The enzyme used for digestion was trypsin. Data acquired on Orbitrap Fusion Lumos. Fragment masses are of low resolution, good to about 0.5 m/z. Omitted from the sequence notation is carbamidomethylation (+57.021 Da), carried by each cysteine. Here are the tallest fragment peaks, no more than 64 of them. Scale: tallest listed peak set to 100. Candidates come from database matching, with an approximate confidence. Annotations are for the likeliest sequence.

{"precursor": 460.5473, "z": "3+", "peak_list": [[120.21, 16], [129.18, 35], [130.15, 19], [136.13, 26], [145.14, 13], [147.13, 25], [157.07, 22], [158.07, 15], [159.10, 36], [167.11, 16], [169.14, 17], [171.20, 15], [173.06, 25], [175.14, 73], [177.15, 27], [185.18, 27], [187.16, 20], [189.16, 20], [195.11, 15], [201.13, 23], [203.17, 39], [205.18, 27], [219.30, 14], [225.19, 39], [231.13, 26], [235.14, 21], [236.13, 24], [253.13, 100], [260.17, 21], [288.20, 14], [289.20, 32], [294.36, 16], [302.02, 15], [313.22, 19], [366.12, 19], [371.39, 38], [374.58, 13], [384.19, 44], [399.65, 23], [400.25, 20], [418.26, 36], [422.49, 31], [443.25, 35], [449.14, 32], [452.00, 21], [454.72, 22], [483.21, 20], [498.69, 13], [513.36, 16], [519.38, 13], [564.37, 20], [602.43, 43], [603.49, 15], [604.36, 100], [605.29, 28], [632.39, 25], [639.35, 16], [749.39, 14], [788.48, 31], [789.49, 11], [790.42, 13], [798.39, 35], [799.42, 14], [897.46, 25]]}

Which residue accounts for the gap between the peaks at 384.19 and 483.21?
The separation is 99.02, consistent with valine (V) at residue mass 99.07.

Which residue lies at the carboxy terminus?
It is arginine (R).

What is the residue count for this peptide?
It contains 11 residues.

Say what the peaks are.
{"y(1)": 175.14, "y(2)": 289.20, "y(2)++": 145.14, "y(3)": 418.26, "y(4)": 604.36, "y(5)++": 371.39, "y(6)": 798.39, "y(6)++": 399.65, "y(7)": 897.46, "y(7)++": 449.14, "y(8)++": 498.69, "y(9)++": 564.37, "y(10)+++": 422.49, "b(2)": 253.13, "b(3)": 384.19, "b(4)": 483.21, "b(6)": 639.35, "b(2)-H2O": 235.14, "b(3)-H2O": 366.12, "a(2)": 225.19, "p-H2O+++": 454.72, "imm W": 159.10, "y(4) iso1": 605.29, "y(6) iso1": 799.42}

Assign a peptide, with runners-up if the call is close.
DHMVVGHWENR
Match probability: 0.99
Also possible: none found

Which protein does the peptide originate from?
Unhealthy ribosome biogenesis protein 2 homolog (URB2, Q14146), residues 845 to 855.

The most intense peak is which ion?
The identity of the m/z 604.36 peak is y(4): the last 4 residues (WENR), charge 1+.

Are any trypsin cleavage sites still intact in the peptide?
No missed sites.